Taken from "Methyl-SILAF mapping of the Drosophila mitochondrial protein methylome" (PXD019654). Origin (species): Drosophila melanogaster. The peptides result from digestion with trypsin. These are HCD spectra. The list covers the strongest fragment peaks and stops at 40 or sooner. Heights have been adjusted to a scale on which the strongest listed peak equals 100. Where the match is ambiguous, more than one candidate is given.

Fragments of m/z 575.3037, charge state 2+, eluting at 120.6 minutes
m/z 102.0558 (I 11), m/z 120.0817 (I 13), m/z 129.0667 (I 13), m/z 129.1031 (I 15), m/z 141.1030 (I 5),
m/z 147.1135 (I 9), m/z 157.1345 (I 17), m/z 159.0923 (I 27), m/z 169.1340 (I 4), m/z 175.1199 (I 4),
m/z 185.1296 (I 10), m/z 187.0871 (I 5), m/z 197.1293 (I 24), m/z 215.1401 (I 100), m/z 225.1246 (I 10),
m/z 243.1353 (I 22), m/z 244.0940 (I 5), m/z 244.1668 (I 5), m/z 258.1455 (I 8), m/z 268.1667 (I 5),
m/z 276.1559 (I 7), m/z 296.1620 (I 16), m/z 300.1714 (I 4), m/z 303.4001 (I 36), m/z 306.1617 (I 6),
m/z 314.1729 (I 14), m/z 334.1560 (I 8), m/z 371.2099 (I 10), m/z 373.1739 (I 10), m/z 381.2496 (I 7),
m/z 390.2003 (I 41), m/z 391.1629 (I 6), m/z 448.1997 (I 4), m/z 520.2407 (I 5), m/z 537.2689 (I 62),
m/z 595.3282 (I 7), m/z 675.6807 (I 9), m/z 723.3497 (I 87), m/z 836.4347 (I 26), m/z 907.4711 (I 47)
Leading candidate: EIALWFNEK
Match probability: 0.99
Elemental formula: C55H80N12O15; Calculated mass: 1148.5866 Da; Mass error: +5.4 ppm; Intensity explained: 84%; Source protein: Nucleoside diphosphate kinase (awd, P08879); Position in protein: 130-138; Taxon: Drosophila melanogaster
Peak assignments: a1 = 102.06, F immonium = 120.08, y1-H2O = 129.10, y1 = 147.11, internal IA-CO = 157.13, W immonium = 159.09, internal IA = 185.13, a2 = 215.14, b2-H2O = 225.12, b2 = 243.14, internal NE = 244.09, y2-H2O = 258.15, y2 = 276.16, b3-H2O = 296.16, internal LW = 300.17, internal WF-CO = 306.16, b3 = 314.17, internal WF = 334.16, internal ALW = 371.21, y3-NH3 = 373.17, y3 = 390.20, internal FNE = 391.16, internal WFN = 448.20, y4-NH3 = 520.24, y4 = 537.27, b5-H2O = 595.33, y5 = 723.35, y6 = 836.43, y7 = 907.47